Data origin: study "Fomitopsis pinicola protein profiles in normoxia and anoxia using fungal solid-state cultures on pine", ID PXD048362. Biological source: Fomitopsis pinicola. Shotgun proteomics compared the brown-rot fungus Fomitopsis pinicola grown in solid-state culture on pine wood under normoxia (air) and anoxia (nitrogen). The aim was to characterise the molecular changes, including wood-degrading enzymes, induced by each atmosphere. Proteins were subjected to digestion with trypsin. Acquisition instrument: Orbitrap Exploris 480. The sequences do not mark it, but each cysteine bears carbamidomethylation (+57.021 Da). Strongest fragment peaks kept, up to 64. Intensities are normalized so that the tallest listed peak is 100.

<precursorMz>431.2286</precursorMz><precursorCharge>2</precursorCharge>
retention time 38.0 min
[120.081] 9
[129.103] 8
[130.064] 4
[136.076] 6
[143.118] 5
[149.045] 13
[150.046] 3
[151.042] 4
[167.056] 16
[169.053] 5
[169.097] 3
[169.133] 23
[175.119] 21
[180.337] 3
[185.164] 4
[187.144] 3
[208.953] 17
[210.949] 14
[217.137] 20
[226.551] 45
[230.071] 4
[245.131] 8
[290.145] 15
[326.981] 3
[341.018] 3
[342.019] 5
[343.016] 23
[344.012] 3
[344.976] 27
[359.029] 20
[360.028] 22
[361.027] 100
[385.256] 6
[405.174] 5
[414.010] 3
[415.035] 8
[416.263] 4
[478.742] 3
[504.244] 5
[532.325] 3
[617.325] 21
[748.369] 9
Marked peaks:
175.119	y1
217.137	a2
245.131	b2
290.145	y2
405.174	y3
504.244	y4
617.325	y5
748.369	y6
Putative IDs:
- LMIVDDR (prob. 0.99)
Modified residues: none
Elemental formula: C36H64N10O12S
Calculated monoisotopic mass: 860.4426 Da
Share of listed intensity explained: 20%
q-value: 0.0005
Measured neutral mass: 860.443 Da
Order not fixed by the main ion series: none